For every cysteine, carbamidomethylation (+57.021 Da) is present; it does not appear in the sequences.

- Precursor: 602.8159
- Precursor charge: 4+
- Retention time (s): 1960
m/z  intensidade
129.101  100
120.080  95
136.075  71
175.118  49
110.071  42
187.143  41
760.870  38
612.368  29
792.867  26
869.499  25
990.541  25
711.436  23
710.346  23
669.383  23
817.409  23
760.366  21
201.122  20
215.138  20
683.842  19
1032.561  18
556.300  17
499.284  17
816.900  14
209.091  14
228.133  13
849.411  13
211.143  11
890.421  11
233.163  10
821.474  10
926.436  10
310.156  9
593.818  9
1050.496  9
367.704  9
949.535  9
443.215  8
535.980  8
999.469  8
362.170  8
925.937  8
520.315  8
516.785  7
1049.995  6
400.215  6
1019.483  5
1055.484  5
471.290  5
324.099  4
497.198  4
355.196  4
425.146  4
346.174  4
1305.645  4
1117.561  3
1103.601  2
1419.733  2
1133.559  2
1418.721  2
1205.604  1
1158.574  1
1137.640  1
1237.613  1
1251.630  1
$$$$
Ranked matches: unassigned
Observed mass: 2407.234 Da

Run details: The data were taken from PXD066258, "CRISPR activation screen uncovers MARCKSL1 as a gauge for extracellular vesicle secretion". Species: Homo sapiens. Peptides were generated by digestion with trypsin. Ion dissociation was performed by HCD.